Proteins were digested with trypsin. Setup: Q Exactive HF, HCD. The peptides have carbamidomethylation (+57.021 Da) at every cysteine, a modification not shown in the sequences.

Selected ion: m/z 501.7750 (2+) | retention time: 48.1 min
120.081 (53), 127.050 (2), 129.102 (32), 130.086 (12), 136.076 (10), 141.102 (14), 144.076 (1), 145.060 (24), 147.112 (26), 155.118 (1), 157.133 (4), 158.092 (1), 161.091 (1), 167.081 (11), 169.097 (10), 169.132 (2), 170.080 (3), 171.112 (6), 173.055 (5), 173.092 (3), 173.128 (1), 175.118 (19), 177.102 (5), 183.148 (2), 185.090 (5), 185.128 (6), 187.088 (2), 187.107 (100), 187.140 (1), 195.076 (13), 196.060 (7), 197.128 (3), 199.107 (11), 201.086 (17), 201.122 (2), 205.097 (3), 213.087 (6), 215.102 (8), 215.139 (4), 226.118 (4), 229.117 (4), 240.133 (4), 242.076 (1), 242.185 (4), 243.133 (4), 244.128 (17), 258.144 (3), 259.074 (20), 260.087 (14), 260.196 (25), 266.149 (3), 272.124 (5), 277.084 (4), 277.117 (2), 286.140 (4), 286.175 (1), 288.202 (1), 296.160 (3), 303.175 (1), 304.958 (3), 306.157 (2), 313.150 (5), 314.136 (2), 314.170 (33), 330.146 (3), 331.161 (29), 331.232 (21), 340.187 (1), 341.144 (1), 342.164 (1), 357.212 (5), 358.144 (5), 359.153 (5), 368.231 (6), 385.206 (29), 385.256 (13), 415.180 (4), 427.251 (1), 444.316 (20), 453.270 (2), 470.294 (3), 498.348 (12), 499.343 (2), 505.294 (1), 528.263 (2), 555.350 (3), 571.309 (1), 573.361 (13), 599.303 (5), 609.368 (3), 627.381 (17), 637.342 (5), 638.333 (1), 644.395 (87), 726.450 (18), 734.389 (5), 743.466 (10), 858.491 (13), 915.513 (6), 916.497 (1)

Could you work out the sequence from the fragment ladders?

The 2+ precursor ion, m/z 501.7750, has neutral mass 1001.535 Da.

Start at 19.018 (water plus a proton) and follow the y series from the C-terminus:
y1 147.112: +128.094 = K
y2 260.196: +113.084 = L/I
y3 331.232: +71.036 = A
y4 444.316: +113.084 = L/I
y5 573.361: +129.045 = E
y6 644.395: +71.034 = A
y7 743.466: +99.071 = V
y8 858.491: +115.025 = perhaps D
y9 915.513: +57.022 = G
Mass difference, last y ion to MH+: 87.03 = S

b-ion ladder, read starting at the N-terminus, from a single proton (1.007):
b2 145.060: +144.053 = a gap that fits G + S (order open)
b3 260.087: +115.027 = perhaps D
b4 359.153: +99.066 = V

The steps fix SG(115.027 Da)VAELALK, where a mass stands for residues that they leave open. L stands for leucine or isoleucine, which have the same mass.

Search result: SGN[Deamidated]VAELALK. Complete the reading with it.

Gap 115.027 -> N[Deamidated] (115.027)
Total: 1001.539 Da calculated, 1001.535 Da from the precursor.

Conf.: secure, 99%
Assigned peaks: b2-18 at 127.050; y1-18 at 129.102; y1-17 at 130.086; b2 at 145.060; y1 at 147.112; b3-18 at 242.076; y2-18 at 242.185; b3 at 260.087; y2 at 260.196; int(GN[Deamidated]V) at 272.124; int(N[Deamidated]VA) at 286.140; int(AEL-18) at 296.160; int(AEL) at 314.170; a4 at 331.161; y3 at 331.232; b4-18 at 341.144; b4 at 359.153; int(AELA) at 385.206; int(N[Deamidated]VAE) at 415.180; int(ELAL) at 427.251; y4 at 444.316; y5-18 at 555.350; y5 at 573.361; y6 at 644.395; y7 at 743.466; y8 at 858.491; y9 at 915.513